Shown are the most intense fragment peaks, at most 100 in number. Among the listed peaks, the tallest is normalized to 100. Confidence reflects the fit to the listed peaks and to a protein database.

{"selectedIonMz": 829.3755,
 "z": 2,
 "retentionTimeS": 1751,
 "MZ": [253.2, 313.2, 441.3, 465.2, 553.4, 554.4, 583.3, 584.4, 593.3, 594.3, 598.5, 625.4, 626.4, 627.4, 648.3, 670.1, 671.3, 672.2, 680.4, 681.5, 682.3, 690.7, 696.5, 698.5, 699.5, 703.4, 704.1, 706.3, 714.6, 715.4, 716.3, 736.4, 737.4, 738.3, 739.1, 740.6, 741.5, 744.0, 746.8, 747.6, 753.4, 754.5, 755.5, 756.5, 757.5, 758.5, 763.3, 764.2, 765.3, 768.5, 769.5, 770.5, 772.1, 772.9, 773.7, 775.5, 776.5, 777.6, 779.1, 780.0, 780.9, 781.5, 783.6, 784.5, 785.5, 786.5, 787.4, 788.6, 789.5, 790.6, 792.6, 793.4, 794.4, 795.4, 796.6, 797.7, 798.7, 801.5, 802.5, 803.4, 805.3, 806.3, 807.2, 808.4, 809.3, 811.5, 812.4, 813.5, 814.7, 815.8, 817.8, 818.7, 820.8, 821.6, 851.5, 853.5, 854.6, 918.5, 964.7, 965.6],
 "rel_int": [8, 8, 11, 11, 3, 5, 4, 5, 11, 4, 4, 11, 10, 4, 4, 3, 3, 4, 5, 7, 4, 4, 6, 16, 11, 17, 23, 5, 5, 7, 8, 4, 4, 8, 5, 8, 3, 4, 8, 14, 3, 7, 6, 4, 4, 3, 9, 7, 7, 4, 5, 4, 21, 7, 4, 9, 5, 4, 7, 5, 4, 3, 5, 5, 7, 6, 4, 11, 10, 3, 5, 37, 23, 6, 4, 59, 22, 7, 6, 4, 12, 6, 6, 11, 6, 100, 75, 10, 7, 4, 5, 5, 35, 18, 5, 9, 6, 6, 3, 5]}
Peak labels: y2 +M[Oxidation]F at 313.2; y3 +K at 441.3; y4 +I at 554.4; y5 +A at 625.4; y6 +D at 740.6; y7 +L at 853.5; y12(2+) at 703.4; y13(2+) +H at 772.1; b2 +DH at 253.2; b4 +PD at 465.2; b5 +Q at 593.3; b7 +PD at 805.3; b8 +L at 918.5; p-H2O(2+) at 820.8; b5 13C at 594.3; y6 13C at 741.5; b7 13C at 806.3; y7 13C at 854.6
Putative peptide: DHPDQPDLDAIKM[Oxidation]F
Probability correct: 99%
Theoretical neutral mass: 1656.7454 Da; Mass error: -5.4 ppm; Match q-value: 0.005; Protein: CUGBP Elav-like family member 1 (CELF1, Q92879); Location: 6-19; Observed mass: 1656.736 Da

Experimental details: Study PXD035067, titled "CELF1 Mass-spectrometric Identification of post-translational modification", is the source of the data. Taxon: Homo sapiens. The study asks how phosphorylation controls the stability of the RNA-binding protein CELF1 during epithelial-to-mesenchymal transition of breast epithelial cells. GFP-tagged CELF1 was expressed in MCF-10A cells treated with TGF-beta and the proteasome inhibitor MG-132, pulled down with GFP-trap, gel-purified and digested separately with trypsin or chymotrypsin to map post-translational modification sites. Sample conditions: strain: MCF-10A; material: cells, GFP-CELF1 immunoprecipitate gel band; genotype: overexpression of GFP-tagged wild-type CELF1; extract: chymotrypsin digest. The protease used was chymotrypsin. Instrument: Orbitrap Fusion Lumos; fragmentation: CID. The fragment scans are low resolution (about ±0.5 m/z).